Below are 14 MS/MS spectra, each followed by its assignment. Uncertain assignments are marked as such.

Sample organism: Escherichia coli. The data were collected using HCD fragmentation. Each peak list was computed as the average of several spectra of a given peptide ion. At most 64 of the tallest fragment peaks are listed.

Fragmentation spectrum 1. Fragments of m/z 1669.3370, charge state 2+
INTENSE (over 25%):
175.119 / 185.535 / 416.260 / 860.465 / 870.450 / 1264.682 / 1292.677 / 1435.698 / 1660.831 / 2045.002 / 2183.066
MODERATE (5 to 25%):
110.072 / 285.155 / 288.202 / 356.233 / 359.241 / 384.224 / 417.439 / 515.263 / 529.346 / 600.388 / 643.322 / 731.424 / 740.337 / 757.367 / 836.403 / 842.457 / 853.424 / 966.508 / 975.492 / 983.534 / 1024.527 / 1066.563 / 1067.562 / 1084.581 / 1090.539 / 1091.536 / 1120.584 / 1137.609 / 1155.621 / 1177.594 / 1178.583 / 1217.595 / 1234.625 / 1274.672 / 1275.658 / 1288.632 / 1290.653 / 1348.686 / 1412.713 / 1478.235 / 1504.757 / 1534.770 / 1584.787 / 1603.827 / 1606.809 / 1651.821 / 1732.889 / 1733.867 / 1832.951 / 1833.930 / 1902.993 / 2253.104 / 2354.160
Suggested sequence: GLNVMQNLLTAHPDVQ[+0.9840]AVFAQNDEMALGALR, confident
Protein: Ribose import binding protein RbsB (rbsB, P02925)
Annotated peaks:
110.072: imm H
175.119: y1
285.155: b3
288.202: y2
356.233: a4
359.241: y3
384.224: b4
416.260: y4
515.263: b5
529.346: y5
600.388: y6
643.322: b6
731.424: y7
740.337: b7-NH3
757.367: b7
842.457: y8-H2O
853.424: b8-NH3
860.465: y8
870.450: b8
966.508: b9-NH3
975.492: y9
983.534: b9
1066.563: b10-H2O
1067.562: b10-NH3
1084.581: b10
1137.609: b11-H2O
1155.621: b11
1217.595: y11
1234.625: y23++
1264.682: a12
1274.672: b12-H2O
1275.658: b12-NH3
1288.632: y12
1292.677: b12
1435.698: y13
1504.757: b14
1534.770: y14
1603.827: b15
1660.831: p-NH3++
1833.930: y17
2183.066: y20

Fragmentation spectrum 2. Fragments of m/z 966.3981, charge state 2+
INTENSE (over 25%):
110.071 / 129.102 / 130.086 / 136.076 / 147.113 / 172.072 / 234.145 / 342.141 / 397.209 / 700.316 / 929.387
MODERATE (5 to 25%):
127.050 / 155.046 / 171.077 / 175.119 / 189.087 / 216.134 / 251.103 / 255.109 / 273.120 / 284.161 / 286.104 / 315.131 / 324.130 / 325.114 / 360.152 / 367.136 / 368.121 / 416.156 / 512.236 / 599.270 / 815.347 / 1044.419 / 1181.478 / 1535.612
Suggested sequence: GNTSLYDHN[+0.9840]NN[+0.9840]TSDYSK, likely; alternatively GNTSLYDHNN[+0.9840]N[+0.9840]TSDYSK, unlikely; alternatively GNTSLYDHN[+0.9840]N[+0.9840]NTSDYSK, unlikely
Protein: Protease 7 (ompT, P09169)
Annotated peaks, taking the likeliest candidate:
110.071: imm H
129.102: y1-H2O
130.086: y1-NH3
136.076: imm Y
147.113: y1
155.046: b2-NH3
171.077: internal TS-H2O
172.072: b2
189.087: internal TS
216.134: y2-H2O
234.145: y2
251.103: internal YS
255.109: b3-H2O
273.120: b3
342.141: b4-H2O
360.152: b4
367.136: internal HN[+0.9840]N
368.121: internal DHN[+0.9840]
397.209: y3
416.156: internal YDH
512.236: y4
599.270: y5
700.316: y6
815.347: y7
929.387: y8
1044.419: y9
1181.478: y10
1535.612: b14

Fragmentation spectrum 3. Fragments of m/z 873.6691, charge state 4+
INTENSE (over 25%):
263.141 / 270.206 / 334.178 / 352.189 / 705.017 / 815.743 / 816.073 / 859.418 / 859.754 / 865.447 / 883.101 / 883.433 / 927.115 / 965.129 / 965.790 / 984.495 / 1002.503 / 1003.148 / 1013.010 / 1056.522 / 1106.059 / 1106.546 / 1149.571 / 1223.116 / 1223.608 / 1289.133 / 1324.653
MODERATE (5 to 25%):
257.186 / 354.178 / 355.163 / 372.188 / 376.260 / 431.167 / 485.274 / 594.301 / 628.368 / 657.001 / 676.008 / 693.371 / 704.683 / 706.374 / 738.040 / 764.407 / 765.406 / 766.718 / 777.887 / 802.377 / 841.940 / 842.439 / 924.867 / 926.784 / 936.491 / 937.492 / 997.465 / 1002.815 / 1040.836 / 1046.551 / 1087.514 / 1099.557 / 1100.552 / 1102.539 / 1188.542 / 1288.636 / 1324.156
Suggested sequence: GISNLN[+0.9840]NMAMFSVSGPGMKGMVGMAARVFAAMSR, possible; alternatively GISNLNN[+0.9840]MAMFSVSGPGMKGMVGMAARVFAAMSR, unlikely
Protein: Bifunctional aspartokinase/homoserine dehydrogenase 1 (thrA, P00561)
Annotated peaks, taking the likeliest candidate:
334.178: internal FSV
354.178: b4-H2O
355.163: b4-NH3
372.188: b4
485.274: b5
704.683: y21+++
705.017: y21+++ isotope
766.718: y23+++
777.887: y15++
815.743: y24+++
816.073: y24+++ isotope
841.940: y16++
842.439: y16++ isotope
859.418: y25+++
859.754: y25+++ isotope
883.101: y26+++
883.433: y26+++ isotope
926.784: y27+++
927.115: y27+++ isotope
937.492: y8
984.495: y19++
1003.148: y29+++
1013.010: y20++
1040.836: y30+++
1056.522: y21++
1106.059: y22++
1106.546: b33+++
1149.571: y23++
1223.116: y24++
1223.608: y24++ isotope
1288.636: y25++
1289.133: y25++ isotope
1324.156: y26++
1324.653: y26++ isotope

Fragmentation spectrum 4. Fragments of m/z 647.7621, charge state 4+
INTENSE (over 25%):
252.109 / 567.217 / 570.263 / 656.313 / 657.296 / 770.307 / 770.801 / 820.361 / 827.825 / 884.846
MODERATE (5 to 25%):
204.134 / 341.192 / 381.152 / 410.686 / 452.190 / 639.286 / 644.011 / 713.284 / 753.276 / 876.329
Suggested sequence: HNEAN[+0.9840]GEENRDGTNNN[+0.9840]YSNN[+0.9840]HGK, unlikely; alternatively HNEAN[+0.9840]GEENRDGTN[+0.9840]NNYSNN[+0.9840]HGK, unlikely; alternatively HNEAN[+0.9840]GEENRDGTNN[+0.9840]NYSNN[+0.9840]HGK, unlikely; alternatively HNEAN[+0.9840]GEENRDGTNNN[+0.9840]YSN[+0.9840]NHGK, unlikely
Annotated peaks, taking the likeliest candidate:
204.134: y2
252.109: b2
341.192: y3
381.152: b3
410.686: y7++
452.190: b4
567.217: b5
570.263: y5
639.286: y6-H2O
657.296: y6
713.284: b13++
753.276: b7
770.307: b14++
820.361: y7
876.329: b16-NH3++
884.846: b16++

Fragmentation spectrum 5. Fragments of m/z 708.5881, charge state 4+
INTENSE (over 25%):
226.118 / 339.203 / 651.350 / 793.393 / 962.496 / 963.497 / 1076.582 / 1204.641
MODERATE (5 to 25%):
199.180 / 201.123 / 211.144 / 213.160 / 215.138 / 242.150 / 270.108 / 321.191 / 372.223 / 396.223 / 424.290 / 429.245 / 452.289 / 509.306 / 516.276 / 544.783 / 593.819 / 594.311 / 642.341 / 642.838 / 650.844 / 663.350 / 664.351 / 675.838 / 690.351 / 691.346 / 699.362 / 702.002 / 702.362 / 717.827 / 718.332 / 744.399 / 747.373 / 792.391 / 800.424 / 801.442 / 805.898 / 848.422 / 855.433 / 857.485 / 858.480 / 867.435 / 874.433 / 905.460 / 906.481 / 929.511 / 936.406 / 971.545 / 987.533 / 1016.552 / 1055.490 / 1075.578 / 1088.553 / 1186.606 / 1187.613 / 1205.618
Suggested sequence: GQTDKQYDWVTQFEKETGC[+57.0215]AVNVK, probable
Protein: Bifunctional polyhydroxybutyrate synthase / ABC transporter periplasmic binding protein (ydcS, P76108)
Annotated peaks:
270.108: b3-NH3
544.783: y10-NH3++
690.351: y6
691.346: y12++
747.373: y7
805.898: y14++
848.422: y8
855.433: y15++
936.406: b8
1088.553: y10-NH3

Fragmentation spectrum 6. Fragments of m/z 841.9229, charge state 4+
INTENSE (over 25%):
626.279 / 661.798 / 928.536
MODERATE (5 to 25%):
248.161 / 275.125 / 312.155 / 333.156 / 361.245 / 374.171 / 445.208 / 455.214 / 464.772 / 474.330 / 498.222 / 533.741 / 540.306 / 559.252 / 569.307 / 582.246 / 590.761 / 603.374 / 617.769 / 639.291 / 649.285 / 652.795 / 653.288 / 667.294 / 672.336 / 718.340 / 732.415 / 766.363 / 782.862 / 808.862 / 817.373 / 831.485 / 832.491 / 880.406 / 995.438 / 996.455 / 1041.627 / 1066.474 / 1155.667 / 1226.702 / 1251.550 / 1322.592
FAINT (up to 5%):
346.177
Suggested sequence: HHQTYVNN[+0.9840]ANAALESLPEFAN[+0.9840]LPVEELITK, probable; alternatively HHQTYVN[+0.9840]NANAALESLPEFAN[+0.9840]LPVEELITK, unlikely
Protein: Superoxide dismutase [Mn] (sodA, P00448)
Annotated peaks, taking the likeliest candidate:
248.161: y2
275.125: b2
361.245: y3
374.171: internal PEF
445.208: internal PEFA
455.214: internal PVEE
464.772: y8++
474.330: y4
498.222: b8++
533.741: b9++
582.246: b10-NH3++
590.761: b10++
603.374: y5
617.769: b11-NH3++
626.279: b11++
649.285: b5-H2O
652.795: b12-H2O++
653.288: b12-NH3++
661.798: b12++
667.294: b5
718.340: b13++
732.415: y6
766.363: b6
782.862: b14++
817.373: b15-H2O++
831.485: y7
832.491: y7 isotope
880.406: b7
928.536: y8
995.438: b8
996.455: b8 isotope
1041.627: y9
1066.474: b9
1251.550: b11
1322.592: b12

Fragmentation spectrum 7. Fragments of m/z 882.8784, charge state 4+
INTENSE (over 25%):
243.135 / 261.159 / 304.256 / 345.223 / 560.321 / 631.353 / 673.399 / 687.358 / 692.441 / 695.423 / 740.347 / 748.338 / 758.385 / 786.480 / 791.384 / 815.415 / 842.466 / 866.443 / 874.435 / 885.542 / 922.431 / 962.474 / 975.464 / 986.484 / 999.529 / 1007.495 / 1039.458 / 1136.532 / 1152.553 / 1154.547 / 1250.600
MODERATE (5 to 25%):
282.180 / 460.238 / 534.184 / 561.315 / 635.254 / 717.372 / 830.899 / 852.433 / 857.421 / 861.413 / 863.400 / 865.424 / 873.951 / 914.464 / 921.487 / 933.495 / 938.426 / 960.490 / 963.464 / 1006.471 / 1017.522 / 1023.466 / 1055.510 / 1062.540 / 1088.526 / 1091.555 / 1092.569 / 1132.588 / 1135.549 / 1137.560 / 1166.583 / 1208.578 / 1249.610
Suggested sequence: GSMEEWQAM[+15.9949]GVMN[+0.9840]YEMESATLLTMC[+57.0215]ASQGLR, possible; alternatively GSMEEWQAMGVM[+15.9949]N[+0.9840]YEMESATLLTMC[+57.0215]ASQGLR, unlikely; alternatively GSMEEWQAMGVMN[+0.9840]YEM[+15.9949]ESATLLTMC[+57.0215]ASQGLR, unlikely; alternatively GSMEEWQAMGVMN[+0.9840]YEMESATLLTM[+15.9949]C[+57.0215]ASQGLR, unlikely
Protein: Uridine phosphorylase (udp, P12758)
Annotated peaks, taking the likeliest candidate:
345.223: y3
534.184: b5
560.321: y5
561.315: y5 isotope
631.353: y6
791.384: y7
922.431: y8
1006.471: y9-NH3
1023.466: y9
1088.526: y19++
1136.532: y10
1249.610: y11
1250.600: y11 isotope

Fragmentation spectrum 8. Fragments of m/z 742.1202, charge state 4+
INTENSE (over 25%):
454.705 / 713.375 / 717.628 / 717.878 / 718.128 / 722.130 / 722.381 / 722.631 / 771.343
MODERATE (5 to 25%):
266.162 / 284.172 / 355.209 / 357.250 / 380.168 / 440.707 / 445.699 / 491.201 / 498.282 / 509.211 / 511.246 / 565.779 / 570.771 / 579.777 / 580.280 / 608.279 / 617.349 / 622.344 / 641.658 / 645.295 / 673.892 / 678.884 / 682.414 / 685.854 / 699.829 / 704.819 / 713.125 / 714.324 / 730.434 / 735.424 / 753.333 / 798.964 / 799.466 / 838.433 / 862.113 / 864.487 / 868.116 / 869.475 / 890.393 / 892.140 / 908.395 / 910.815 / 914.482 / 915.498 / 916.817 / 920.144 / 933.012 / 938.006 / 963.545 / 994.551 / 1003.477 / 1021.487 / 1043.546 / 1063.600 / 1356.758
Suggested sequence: HGGQEVYHIHMHLLGGRPLGPMLAH[+79.9663]K, probable
Protein: Purine nucleoside phosphoramidase (hinT, P0ACE7)
Annotated peaks:
380.168: b4
445.699: b8-H2O++
454.705: b8++
491.201: b5-H2O
509.211: b5
511.246: b9++
570.771: b10-H2O++
579.777: b10++
580.280: a6
608.279: b6
641.658: b17+++
645.295: b11++
704.819: b12-H2O++
717.628: p-H3PO4++++
717.878: p-H3PO4++++ isotope
718.128: p-H3PO4++++ 2nd isotope
753.333: b7-H2O
771.343: b7
868.116: b24+++
890.393: b8-H2O
908.395: b8
1003.477: b9-H2O
1021.487: b9

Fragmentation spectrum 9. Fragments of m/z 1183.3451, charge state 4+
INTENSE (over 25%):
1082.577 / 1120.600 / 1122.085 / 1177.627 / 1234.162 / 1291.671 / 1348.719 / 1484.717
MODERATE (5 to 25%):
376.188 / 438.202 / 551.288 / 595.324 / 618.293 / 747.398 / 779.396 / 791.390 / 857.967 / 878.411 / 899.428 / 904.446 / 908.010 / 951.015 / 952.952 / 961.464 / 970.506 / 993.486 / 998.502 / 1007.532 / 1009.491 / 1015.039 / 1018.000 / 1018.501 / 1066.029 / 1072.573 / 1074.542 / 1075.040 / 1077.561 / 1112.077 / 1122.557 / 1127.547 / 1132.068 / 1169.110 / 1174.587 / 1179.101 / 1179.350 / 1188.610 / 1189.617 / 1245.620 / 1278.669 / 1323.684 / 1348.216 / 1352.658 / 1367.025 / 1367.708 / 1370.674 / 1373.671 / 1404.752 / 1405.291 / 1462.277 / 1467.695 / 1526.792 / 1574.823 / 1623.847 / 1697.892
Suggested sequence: GVSFEIEHVEKDN[+0.9840]PPQDLIDLNPNQSVPTLVDRELTLWESR, likely; alternatively GVSFEIEHVEKDNPPQDLIDLN[+0.9840]PNQSVPTLVDRELTLWESR, unlikely; alternatively GVSFEIEHVEKDNPPQDLIDLNPN[+0.9840]QSVPTLVDRELTLWESR, unlikely
Protein: Stringent starvation protein A (sspA, P0ACA3)
Annotated peaks, taking the likeliest candidate:
438.202: internal N[+0.9840]PPQ
551.288: internal PPQDL
595.324: y9++
747.398: y19+++
857.967: y14++
899.428: b8
904.446: b16++
951.015: y16++
952.952: b17-H2O++
970.506: a9
998.502: b9
1009.491: b18-H2O++
1015.039: y17++
1018.501: b18++
1066.029: b19-H2O++
1075.040: b19++
1082.577: y28+++
1112.077: y19-NH3++
1120.600: y19++
1127.547: b10
1169.110: y20-NH3++
1177.627: y20++
1179.101: p-NH3++++
1179.350: p-NH3++++ isotope
1234.162: y21++
1291.671: y22++
1323.684: y34+++
1348.216: y23++
1348.719: y23++ isotope
1352.658: b12-H2O
1370.674: b12
1404.752: y24++
1462.277: y25++
1467.695: b13-H2O
1574.823: y27++
1697.892: y14-NH3

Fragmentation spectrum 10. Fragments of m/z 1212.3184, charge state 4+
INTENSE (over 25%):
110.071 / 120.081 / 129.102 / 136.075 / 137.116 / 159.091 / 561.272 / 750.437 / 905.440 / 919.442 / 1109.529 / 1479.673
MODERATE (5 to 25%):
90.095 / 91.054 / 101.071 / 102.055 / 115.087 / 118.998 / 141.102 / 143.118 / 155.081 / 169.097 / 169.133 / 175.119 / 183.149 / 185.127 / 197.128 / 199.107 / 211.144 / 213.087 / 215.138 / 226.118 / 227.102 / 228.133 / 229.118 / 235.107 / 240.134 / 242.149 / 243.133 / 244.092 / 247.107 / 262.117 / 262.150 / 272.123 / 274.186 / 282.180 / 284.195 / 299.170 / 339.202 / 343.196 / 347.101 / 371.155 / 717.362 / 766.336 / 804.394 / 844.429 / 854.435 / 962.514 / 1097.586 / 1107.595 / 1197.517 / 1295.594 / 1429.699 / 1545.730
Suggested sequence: GNGFATYRNTDFFGLVDGLNFAVQYQGKN[+0.9840]GNPSGEGFTSGVTNNGR, possible; alternatively GNGFATYRNTDFFGLVDGLNFAVQYQGKNGN[+0.9840]PSGEGFTSGVTNNGR, unlikely; alternatively GNGFATYRNTDFFGLVDGLN[+0.9840]FAVQYQGKNGNPSGEGFTSGVTNNGR, unlikely
Annotated peaks, taking the likeliest candidate:
101.071: imm Q
102.055: imm E
120.081: imm F
136.075: imm Y
175.119: y1
244.092: internal GEG
272.123: internal VDG
299.170: internal AVQ
371.155: internal PSGE
561.272: y5
717.362: y7
766.336: b14-NH3++
804.394: y8
905.440: y9
1109.529: y11
1197.517: b11
1295.594: y13
1479.673: y15

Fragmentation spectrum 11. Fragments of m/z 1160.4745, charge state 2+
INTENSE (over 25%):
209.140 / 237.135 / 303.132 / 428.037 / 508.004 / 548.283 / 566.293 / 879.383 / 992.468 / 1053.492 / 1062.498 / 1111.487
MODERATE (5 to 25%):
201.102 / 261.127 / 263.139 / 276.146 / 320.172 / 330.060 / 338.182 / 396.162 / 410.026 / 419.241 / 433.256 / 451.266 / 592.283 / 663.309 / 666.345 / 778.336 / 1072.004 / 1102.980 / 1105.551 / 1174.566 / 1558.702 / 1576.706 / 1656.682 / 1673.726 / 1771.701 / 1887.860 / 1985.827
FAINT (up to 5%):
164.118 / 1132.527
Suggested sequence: HVTLN[+0.9840]GS[+79.9663]EES[+79.9663]IITDDERPF, confident
Annotated peaks:
209.140: a2
237.135: b2
263.139: y2
320.172: b3-H2O
338.182: b3
419.241: y3
433.256: b4-H2O
451.266: b4
548.283: y4
566.293: b5
663.309: y5
778.336: y6
879.383: y7
992.468: y8
1105.551: y9
1111.487: p-H3PO4++
1174.566: y10-H3PO4
1656.682: y14-H3PO4
1771.701: y15-H3PO4
1985.827: y17-H3PO4

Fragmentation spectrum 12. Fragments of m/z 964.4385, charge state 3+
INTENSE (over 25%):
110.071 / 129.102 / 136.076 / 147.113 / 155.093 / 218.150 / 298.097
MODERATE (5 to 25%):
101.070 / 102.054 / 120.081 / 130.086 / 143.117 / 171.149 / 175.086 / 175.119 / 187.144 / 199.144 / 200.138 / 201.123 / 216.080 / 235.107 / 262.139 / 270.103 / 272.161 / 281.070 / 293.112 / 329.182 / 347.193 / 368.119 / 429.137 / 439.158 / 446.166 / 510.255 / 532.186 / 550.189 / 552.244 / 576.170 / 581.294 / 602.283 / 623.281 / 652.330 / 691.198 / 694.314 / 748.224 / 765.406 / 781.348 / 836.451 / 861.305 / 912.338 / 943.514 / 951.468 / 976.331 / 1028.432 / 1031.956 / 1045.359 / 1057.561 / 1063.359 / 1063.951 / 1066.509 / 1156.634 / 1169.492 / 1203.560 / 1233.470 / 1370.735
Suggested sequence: HC[+57.0215]MM[+15.9949]N[+0.9840]GLDSIGLTLQHDDAIAAYEAK, probable; alternatively HC[+57.0215]M[+15.9949]MN[+0.9840]GLDSIGLTLQHDDAIAAYEAK, unlikely
Protein: 3-isopropylmalate dehydratase small subunit (leuD, P30126)
Annotated peaks, taking the likeliest candidate:
101.070: imm Q
102.054: imm E
110.071: imm H
129.102: y1-H2O
130.086: y1-NH3
136.076: imm Y
147.113: y1
200.138: y2-H2O
201.123: y2-NH3
218.150: y2
235.107: internal AY
270.103: a2
272.161: internal GLT
293.112: internal YE
298.097: b2
329.182: y3-H2O
347.193: y3
368.119: internal HDD
429.137: b3
439.158: internal HDDA
510.255: y4
532.186: b9++
576.170: b4
581.294: y5
602.283: y11++
652.330: y6
691.198: b5
748.224: b6
765.406: y7
836.451: y8
861.305: b7
912.338: b8-CH4SO
976.331: b8
1028.432: b18++
1045.359: b9-H2O
1063.359: b9
1063.951: b19++
1066.509: y10
1203.560: y11
1233.470: b11

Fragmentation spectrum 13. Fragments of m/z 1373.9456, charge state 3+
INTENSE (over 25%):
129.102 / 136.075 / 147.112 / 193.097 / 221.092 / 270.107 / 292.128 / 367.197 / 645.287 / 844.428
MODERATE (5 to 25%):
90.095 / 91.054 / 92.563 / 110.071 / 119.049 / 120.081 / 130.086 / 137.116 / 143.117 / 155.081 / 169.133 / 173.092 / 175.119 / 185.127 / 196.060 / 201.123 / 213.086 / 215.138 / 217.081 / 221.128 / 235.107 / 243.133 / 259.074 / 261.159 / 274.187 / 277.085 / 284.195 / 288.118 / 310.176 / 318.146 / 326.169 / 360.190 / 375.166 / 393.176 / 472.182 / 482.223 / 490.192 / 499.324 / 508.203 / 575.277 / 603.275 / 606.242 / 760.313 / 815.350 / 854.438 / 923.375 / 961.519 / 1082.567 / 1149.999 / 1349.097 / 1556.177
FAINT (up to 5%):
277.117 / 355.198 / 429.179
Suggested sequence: GYATDIEM[+15.9949]IGIEDGIVEFHRNNETTSC[+57.0215]KYDYDGYK, probable
Protein: Metal-binding protein ZinT (zinT, P76344)
Annotated peaks:
110.071: imm H
120.081: imm F
129.102: y1-H2O
130.086: y1-NH3
136.075: imm Y
147.112: y1
155.081: internal AT-H2O
173.092: internal AT
193.097: a2
215.138: internal IE-CO
217.081: internal TD
221.092: b2
235.107: internal YA
243.133: internal IE
259.074: internal EM[+15.9949]-H2O
270.107: internal ATD-H2O
277.085: internal EM[+15.9949]
277.117: internal EF
284.195: internal IGI
288.118: internal ATD
292.128: b3
310.176: y2
318.146: internal M[+15.9949]IG
367.197: y3
375.166: b4-H2O
393.176: b4
482.223: y4
490.192: b5-H2O
508.203: b5
603.275: b6-H2O
645.287: y5
760.313: y6
923.375: y7

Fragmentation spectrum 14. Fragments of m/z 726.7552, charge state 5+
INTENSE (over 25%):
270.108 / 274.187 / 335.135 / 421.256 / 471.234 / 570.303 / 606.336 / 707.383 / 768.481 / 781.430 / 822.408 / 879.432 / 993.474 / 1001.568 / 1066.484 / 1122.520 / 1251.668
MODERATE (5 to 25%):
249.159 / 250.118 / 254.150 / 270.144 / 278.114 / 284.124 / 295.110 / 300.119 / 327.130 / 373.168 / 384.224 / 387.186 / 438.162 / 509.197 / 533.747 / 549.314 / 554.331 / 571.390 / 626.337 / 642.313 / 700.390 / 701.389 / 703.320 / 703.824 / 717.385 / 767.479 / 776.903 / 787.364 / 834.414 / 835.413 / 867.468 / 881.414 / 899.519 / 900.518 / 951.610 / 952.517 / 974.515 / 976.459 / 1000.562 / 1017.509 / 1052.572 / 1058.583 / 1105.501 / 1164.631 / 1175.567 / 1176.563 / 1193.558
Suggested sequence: GWQVVKPGTVATDTVVNTGAEGGPDAENGDTGQFVR, probable
Protein: Antigen 43 (flu, P39180)
Annotated peaks:
270.108: internal GPD
274.187: y2
284.124: internal PDA
327.130: internal GGPD
384.224: internal KPGT
387.186: internal VATD
421.256: y3
471.234: b4
549.314: y4
570.303: b5
606.336: y5
703.320: y13++
703.824: y13++ isotope
707.383: y6
822.408: y7
879.432: y8
993.474: y9
1122.520: y10
1193.558: y11